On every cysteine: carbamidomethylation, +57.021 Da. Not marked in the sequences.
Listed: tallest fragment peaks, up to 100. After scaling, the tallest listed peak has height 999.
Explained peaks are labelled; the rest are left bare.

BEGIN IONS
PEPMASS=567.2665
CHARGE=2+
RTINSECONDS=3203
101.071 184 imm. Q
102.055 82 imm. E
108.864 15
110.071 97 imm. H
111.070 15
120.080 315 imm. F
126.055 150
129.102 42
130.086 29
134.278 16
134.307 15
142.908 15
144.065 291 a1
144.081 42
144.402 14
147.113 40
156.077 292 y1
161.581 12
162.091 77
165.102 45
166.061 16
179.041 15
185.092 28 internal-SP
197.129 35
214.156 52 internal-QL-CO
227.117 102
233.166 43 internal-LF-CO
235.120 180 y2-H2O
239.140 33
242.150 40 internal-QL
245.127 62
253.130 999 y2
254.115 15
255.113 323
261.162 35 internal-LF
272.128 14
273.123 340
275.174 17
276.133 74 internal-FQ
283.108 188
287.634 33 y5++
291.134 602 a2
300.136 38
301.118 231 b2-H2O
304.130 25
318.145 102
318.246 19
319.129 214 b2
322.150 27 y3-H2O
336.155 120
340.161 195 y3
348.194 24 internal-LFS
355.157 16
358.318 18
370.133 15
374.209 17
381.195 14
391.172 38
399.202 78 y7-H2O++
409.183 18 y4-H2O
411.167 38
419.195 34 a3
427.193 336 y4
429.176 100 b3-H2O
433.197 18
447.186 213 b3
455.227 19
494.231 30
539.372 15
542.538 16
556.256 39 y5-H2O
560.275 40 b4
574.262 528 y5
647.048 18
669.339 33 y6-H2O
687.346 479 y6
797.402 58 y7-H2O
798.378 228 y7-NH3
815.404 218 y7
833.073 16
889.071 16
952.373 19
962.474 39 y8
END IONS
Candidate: [+42.0106]-EFQLFSSPH 0.99
PTMs: acetylation on the N-terminus; Chemical formula: C53H72N12O16; Mass error: -0.4 ppm; Bond coverage: 8 of 8; Source protein: Serotransferrin (TF, P02787); Position in protein: 300-308; Taxon: Homo sapiens; Stretches of unproven order: none

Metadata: Source organism: Homo sapiens. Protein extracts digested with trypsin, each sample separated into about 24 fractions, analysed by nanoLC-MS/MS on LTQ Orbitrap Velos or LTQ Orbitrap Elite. Precursors were fragmented using HCD.